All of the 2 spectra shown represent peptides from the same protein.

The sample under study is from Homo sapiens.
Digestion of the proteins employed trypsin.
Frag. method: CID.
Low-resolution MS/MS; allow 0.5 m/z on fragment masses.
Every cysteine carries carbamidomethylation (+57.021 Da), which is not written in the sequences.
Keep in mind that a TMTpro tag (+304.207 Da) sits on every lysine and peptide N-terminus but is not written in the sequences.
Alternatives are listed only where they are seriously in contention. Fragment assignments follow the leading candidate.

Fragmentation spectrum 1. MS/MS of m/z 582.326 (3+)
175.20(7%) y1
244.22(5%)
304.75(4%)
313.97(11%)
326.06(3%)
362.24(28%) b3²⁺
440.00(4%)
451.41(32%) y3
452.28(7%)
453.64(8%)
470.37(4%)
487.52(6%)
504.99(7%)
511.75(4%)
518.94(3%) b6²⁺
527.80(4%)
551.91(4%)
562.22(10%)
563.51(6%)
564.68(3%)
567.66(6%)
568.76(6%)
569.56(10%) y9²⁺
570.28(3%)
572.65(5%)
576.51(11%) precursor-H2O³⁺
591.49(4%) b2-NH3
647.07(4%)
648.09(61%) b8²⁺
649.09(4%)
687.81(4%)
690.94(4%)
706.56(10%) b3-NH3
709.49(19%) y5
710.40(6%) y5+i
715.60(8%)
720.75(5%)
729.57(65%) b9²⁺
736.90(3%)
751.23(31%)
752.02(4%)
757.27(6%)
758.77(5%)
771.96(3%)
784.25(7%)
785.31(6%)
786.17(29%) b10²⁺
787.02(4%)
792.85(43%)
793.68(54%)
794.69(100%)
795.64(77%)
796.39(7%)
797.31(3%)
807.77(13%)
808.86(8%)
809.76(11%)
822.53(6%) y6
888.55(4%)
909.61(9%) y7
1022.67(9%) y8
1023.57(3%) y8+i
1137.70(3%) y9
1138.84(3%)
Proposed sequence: FRDLSIEEYIR
Match probability: 99%
Could also be: n/a

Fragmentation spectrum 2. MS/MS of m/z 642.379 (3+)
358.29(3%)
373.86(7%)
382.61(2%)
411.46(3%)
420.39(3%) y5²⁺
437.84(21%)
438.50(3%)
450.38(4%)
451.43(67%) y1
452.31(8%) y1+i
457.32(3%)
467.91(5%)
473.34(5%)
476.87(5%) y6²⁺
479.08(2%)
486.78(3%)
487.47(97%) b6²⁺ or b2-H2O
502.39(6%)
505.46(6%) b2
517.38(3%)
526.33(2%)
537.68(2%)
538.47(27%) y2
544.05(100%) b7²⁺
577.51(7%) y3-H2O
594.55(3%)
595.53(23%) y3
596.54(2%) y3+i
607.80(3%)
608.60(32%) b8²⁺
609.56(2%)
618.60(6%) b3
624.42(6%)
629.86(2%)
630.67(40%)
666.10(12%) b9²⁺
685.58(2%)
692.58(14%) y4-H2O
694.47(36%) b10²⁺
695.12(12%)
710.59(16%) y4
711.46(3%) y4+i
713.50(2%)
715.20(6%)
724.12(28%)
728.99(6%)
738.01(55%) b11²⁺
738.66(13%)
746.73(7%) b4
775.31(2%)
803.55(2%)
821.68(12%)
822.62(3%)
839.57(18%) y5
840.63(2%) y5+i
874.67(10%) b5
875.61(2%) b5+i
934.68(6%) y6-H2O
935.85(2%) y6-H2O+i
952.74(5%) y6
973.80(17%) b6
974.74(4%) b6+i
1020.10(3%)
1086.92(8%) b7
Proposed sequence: TVLQQVIEDGSK
Match probability: 99%
Could also be: n/a

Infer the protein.
Probable arginine--tRNA ligase, mitochondrial (RARS2, Q5T160).

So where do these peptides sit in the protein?
TVLQQVIEDGSK (100-111), FRDLSIEEYIR (244-254).

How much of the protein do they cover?
The sequence coverage is 23 of 578 residues, equal to 4%.